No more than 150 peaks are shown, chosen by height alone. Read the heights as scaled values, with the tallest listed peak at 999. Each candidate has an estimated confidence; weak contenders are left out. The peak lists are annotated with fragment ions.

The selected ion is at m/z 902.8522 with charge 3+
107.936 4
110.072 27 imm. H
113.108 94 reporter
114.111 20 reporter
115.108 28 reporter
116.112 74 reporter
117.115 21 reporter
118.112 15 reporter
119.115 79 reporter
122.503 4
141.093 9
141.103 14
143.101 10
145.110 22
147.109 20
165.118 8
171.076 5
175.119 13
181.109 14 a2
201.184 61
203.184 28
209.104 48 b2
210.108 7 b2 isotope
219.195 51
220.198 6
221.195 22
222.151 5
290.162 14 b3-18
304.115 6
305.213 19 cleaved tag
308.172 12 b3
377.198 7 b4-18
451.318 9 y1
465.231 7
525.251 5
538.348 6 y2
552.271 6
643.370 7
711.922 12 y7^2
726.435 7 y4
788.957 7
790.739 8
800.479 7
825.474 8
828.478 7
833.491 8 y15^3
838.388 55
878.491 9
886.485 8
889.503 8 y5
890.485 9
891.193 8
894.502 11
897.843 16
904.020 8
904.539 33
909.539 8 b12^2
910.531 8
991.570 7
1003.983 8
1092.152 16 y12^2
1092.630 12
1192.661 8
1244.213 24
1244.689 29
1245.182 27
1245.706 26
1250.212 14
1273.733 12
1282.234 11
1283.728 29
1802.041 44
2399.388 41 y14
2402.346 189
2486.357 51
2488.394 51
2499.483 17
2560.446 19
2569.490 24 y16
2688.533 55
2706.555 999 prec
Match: HAVSEGTK[+304.2054]AVTK[+304.2054]YTSSK[+304.2054] (strong, 85%); else none of these (very weak, 15%)
Modified residues: an iTRAQ 8-plex tag on K8, an iTRAQ 8-plex tag on K12 and an iTRAQ 8-plex tag on K17; Matched intensity: 58%; Bonds covered: 9 of 16; Precursor neutral mass: 2705.535 Da

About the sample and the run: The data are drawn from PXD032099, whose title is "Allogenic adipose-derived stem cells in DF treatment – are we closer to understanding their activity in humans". The material is from Homo sapiens. Sample conditions: material: wound scraping; clinical group: neuropathic diabetic foot ulcer. Peptides were generated by digestion with trypsin. The instrument was Q Exactive. Processing: isotope clusters collapsed and converted to charge 1; other peaks left as measured.